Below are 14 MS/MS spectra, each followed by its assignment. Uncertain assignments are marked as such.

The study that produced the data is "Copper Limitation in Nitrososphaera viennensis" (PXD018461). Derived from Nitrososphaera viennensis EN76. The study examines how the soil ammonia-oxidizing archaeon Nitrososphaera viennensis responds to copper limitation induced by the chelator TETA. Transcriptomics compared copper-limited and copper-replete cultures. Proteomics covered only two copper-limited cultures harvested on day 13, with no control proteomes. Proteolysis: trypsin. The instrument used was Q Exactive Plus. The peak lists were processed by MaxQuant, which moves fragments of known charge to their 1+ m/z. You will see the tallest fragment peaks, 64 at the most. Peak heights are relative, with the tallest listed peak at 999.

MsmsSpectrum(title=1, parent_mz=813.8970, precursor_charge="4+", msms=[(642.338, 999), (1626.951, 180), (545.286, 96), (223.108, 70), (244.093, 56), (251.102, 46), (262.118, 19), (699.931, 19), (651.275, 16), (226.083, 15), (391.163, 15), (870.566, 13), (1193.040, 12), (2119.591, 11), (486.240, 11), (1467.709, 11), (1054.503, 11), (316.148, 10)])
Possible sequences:
#1 SYVDWVTYQKEHEESILFNEIPPIC[+57.0215]R, toss-up, 60%
#2 anything else, toss-up, 40%
Neutral mass: 3251.559 Da
Fragment ions: 223.108 [a2]; 226.083 [internal-NE-18]; 244.093 [internal-NE]; 251.102 [b2]; 262.118 [internal-FN]; 391.163 [internal-FNE]; 545.286 [y4]; 642.338 [y5]; 651.275 [b5]; 1054.503 [b17(2+)]

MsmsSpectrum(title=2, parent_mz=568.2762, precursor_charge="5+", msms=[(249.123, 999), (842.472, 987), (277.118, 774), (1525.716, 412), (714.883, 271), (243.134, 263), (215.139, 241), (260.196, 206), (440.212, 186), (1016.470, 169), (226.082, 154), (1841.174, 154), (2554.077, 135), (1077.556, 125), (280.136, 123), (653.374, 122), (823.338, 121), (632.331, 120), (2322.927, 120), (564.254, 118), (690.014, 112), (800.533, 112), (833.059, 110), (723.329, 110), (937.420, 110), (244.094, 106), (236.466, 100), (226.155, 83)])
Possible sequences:
#1 VIENTLHDMMKGNPDRSMDQHQIK, toss-up, 60%
#2 anything else, toss-up, 40%
Neutral mass: 2836.345 Da
Fragment ions: 260.196 [y2]; 653.374 [y5]; 723.329 [y18(3+)]; 1525.716 [y13]

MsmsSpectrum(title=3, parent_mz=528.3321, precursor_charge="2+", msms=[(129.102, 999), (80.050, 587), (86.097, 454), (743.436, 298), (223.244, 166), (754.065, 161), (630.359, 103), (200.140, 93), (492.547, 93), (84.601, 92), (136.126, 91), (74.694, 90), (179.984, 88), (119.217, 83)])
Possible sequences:
#1 IAKLNELVR, very likely, 90%
Elemental formula: C47H86N14O13
Theoretical neutral mass: 1054.6499 Da
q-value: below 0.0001
Neutral mass: 1054.650 Da
Fragment ions: 86.097 [L/I immonium]; 630.359 [y5]; 743.436 [y6]

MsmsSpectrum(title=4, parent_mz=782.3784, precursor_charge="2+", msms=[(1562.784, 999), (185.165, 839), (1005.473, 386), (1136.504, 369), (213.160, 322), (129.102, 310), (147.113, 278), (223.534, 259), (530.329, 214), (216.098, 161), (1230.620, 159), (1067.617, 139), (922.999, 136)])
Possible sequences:
#1 LVSQMEGC[+57.0215]EANVVK, very likely, 90%
Elemental formula: C64H110N18O23S2
Theoretical neutral mass: 1562.7433 Da
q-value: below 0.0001
Neutral mass: 1562.742 Da
Fragment ions: 129.102 [y1-18]; 147.113 [y1]; 185.165 [a2]; 213.160 [b2]; 216.098 [internal-SQ]; 530.329 [y5]; 1005.473 [y9]; 1136.504 [y10]

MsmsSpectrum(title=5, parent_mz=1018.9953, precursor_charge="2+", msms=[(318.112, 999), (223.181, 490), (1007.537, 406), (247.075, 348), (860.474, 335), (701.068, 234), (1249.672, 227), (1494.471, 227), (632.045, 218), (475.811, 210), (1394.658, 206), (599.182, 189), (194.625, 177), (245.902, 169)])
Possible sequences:
#1 MDAIQNDELFASLDDLVK, very likely, 90%
Elemental formula: C88H141N21O32S
Theoretical neutral mass: 2035.9772 Da
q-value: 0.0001
Neutral mass: 2035.976 Da
Fragment ions: 247.075 [b2]; 318.112 [b3]; 860.474 [y8]; 1007.537 [y9]; 1249.672 [y11]

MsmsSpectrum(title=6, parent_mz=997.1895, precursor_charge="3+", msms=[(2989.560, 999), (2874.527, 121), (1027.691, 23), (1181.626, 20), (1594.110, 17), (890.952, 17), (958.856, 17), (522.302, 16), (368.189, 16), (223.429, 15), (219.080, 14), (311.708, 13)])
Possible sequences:
#1 DLPVVREPFREMAQNLGITTAELFSR, toss-up, 60%
#2 anything else, toss-up, 40%
Neutral mass: 2988.547 Da
Fragment ions: 522.302 [y4]; 890.952 [y16(2+)]; 2874.527 [y25]; 2989.560 [parent]

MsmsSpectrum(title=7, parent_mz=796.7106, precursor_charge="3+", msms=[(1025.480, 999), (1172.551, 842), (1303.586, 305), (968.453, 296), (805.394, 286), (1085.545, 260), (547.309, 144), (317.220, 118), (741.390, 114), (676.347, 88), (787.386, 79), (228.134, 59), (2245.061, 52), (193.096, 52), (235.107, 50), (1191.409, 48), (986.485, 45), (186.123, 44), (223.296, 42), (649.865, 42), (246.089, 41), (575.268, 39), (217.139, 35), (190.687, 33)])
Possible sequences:
#1 GAAGSAVQVMNVMFGYEETEGLK, very likely, 90%
Elemental formula: C103H162N26O35S2
Theoretical neutral mass: 2387.1137 Da
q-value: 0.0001
Neutral mass: 2387.110 Da
Fragment ions: 228.134 [internal-VQ]; 246.089 [internal-MN]; 317.220 [y3]; 547.309 [y5]; 676.347 [y6]; 741.390 [b9]; 787.386 [y7-18]; 805.394 [y7]; 968.453 [y8]; 986.485 [b11]; 1025.480 [y9]; 1085.545 [b12]; 1172.551 [y10]; 1303.586 [y11]

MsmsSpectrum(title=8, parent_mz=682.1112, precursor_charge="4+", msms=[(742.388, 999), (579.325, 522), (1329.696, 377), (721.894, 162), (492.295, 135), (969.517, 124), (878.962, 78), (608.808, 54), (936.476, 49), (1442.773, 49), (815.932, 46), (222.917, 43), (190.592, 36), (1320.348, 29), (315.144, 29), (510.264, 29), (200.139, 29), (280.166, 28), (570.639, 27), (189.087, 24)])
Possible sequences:
#1 TSIAHAIAEQHGILWQNIYSGIFR, very likely, 90%
Elemental formula: C125H189N35O34
Theoretical neutral mass: 2724.4136 Da
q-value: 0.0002
Neutral mass: 2724.416 Da
Fragment ions: 189.087 [b2]; 315.144 [internal-WQ]; 492.295 [y4]; 510.264 [b5]; 579.325 [y5]; 608.808 [b12(2+)]; 721.894 [b14(2+)]; 742.388 [y6]; 878.962 [b16(2+)]; 969.517 [y8]; 1329.696 [b13]; 1442.773 [b14]

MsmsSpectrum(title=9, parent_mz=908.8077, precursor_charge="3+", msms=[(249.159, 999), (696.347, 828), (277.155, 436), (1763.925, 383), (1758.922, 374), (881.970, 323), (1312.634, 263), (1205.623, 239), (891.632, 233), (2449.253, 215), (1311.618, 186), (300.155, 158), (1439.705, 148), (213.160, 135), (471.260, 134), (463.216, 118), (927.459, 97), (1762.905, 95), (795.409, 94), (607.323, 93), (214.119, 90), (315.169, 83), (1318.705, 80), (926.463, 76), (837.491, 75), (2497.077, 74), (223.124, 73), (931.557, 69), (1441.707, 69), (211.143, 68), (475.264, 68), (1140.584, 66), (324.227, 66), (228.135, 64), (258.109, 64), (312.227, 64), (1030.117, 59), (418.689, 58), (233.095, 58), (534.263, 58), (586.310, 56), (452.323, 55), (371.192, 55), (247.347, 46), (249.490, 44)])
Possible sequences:
#1 YLADALESVPLIKGDNVMVPYFGGR, very likely, 90%
Elemental formula: C125H194N30O36S
Theoretical neutral mass: 2723.3993 Da
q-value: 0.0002
Neutral mass: 2723.401 Da
Fragment ions: 211.143 [internal-PL]; 214.119 [internal-NV]; 249.159 [a2]; 258.109 [internal-ADA]; 277.155 [b2]; 300.155 [y5(2+)]; 324.227 [internal-PLI]; 371.192 [internal-LADA]; 452.323 [internal-PLIK]; 463.216 [b4]; 534.263 [b5]; 696.347 [y6]; 795.409 [y7]; 881.970 [y16(2+)]; 926.463 [y8]; 1311.618 [y12]; 1439.705 [y13]; 1762.905 [y16]

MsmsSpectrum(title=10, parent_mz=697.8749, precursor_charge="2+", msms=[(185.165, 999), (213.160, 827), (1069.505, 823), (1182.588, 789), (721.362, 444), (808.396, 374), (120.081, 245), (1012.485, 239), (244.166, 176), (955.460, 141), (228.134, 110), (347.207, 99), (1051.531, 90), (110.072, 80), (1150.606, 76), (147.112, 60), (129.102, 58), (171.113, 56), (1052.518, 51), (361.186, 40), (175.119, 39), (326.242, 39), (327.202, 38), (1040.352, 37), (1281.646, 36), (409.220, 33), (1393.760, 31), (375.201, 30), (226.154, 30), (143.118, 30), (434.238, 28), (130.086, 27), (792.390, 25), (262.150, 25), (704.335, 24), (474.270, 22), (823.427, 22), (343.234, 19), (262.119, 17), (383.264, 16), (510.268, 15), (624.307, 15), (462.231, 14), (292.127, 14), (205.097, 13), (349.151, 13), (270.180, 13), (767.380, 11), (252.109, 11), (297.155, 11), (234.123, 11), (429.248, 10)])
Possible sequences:
#1 IVLGGFSPNTFSR, near certain, 99%
Elemental formula: C64H99N17O18
Theoretical neutral mass: 1393.7354 Da
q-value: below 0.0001
Neutral mass: 1393.735 Da
Fragment ions: 120.081 [F immonium]; 143.118 [internal-LG-28]; 171.113 [internal-LG]; 175.119 [y1]; 185.165 [a2]; 205.097 [internal-GF]; 213.160 [b2]; 228.134 [internal-LGG]; 262.119 [internal-GGF]; 262.150 [y2]; 270.180 [internal-VLG]; 292.127 [internal-GFS]; 326.242 [b3]; 327.202 [internal-VLGG]; 349.151 [internal-GGFS]; 361.186 [y6(2+)]; 375.201 [internal-LGGF]; 383.264 [b4]; 409.220 [y3]; 510.268 [y4]; 624.307 [y5]; 704.335 [y6-17]; 721.362 [y6]; 808.396 [y7]; 955.460 [y8]; 1012.485 [y9]; 1069.505 [y10]; 1182.588 [y11]; 1281.646 [y12]

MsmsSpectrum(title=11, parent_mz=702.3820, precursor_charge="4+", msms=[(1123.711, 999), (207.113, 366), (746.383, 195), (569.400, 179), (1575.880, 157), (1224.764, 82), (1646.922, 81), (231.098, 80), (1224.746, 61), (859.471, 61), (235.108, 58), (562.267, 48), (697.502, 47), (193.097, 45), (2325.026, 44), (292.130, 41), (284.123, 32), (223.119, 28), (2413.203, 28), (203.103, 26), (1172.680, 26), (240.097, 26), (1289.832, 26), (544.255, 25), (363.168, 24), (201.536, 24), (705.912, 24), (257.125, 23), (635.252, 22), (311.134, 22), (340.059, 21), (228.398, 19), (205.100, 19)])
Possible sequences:
#1 SFQQALALATEAGYMTPETVKPLLVK, very likely, 90%
Elemental formula: C128H208N30O38S
Theoretical neutral mass: 2805.4987 Da
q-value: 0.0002
Neutral mass: 2805.499 Da
Fragment ions: 203.103 [internal-TE-28]; 207.113 [a2]; 231.098 [internal-TE]; 235.108 [b2]; 257.125 [internal-QQ]; 292.130 [internal-AGY]; 363.168 [b3]; 544.255 [b5-18]; 562.267 [b5]; 569.400 [y5]; 697.502 [y6]; 746.383 [b7]; 859.471 [b8]; 1123.711 [y10]; 1224.764 [y11]; 1575.880 [y14]; 1646.922 [y15]

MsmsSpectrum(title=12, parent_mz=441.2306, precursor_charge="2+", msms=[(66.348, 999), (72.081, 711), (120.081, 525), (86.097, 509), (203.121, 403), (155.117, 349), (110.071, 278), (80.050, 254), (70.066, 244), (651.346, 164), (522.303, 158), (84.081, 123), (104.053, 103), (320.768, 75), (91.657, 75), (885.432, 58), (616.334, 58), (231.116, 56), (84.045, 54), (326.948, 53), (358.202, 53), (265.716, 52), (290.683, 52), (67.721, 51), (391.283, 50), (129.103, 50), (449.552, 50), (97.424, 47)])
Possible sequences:
#1 VMEFLSR, very likely, 90%
Elemental formula: C39H64N10O11S
Theoretical neutral mass: 880.4477 Da
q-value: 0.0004
Neutral mass: 880.447 Da
Fragment ions: 72.081 [V immonium]; 84.045 [E-18 immonium]; 86.097 [L/I immonium]; 104.053 [M immonium]; 120.081 [F immonium]; 203.121 [a2]; 231.116 [b2]; 358.202 [y3-17]; 522.303 [y4]; 651.346 [y5]

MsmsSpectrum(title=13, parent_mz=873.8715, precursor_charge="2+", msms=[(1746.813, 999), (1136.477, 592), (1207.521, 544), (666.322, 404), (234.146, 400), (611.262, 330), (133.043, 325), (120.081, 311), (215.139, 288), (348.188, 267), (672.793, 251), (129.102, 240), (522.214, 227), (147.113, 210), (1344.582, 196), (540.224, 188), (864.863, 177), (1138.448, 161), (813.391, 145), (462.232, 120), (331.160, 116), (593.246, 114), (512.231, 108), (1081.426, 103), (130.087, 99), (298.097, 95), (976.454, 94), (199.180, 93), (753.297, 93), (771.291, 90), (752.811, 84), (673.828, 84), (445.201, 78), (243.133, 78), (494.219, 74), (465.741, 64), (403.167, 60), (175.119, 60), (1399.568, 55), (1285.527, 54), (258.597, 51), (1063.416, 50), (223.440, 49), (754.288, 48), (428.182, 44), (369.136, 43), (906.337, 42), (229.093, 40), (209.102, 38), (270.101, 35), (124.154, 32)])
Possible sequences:
#1 ELC[+57.0215]HAC[+57.0215]YFGFNNSK, near certain, 99%
Elemental formula: C76H107N21O23S2
Theoretical neutral mass: 1745.7290 Da
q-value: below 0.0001
Neutral mass: 1745.728 Da
Fragment ions: 120.081 [F immonium]; 129.102 [y1-18]; 130.087 [y1-17]; 133.043 [C(cam) immonium]; 147.113 [y1]; 209.102 [internal-HA]; 215.139 [a2]; 229.093 [internal-NN]; 234.146 [y2]; 243.133 [b2]; 270.101 [internal-C[+57.0215]H-28]; 298.097 [internal-C[+57.0215]H]; 331.160 [y3-17]; 348.188 [y3]; 369.136 [internal-C[+57.0215]HA]; 403.167 [b3]; 445.201 [y4-17]; 462.232 [y4]; 512.231 [a4]; 522.214 [b4-18]; 540.224 [b4]; 593.246 [b5-18]; 611.262 [b5]; 666.322 [y6]; 672.793 [y11(2+)]; 752.811 [y12(2+)]; 771.291 [b6]; 813.391 [y7]; 864.863 [parent-18(2+)]; 976.454 [y8]; 1063.416 [b8-18]; 1081.426 [b8]; 1136.477 [y9]; 1138.448 [b9]; 1207.521 [y10]; 1285.527 [b10]; 1344.582 [y11]; 1399.568 [b11]

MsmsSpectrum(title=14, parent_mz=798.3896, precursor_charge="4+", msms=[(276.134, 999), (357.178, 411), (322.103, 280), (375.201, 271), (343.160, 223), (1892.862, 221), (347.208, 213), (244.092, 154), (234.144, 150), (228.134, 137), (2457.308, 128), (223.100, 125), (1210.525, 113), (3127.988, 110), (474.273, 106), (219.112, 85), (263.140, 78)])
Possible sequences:
#1 AGFVIDQVLNLEPFDKDHGMIYC[+57.0215]FFKS, toss-up, 60%
#2 anything else, toss-up, 40%
Neutral mass: 3189.529 Da
Fragment ions: 234.144 [y2]; 276.134 [b3]; 343.160 [internal-DQV]; 347.208 [a4]; 357.178 [internal-IDQ]; 375.201 [b4]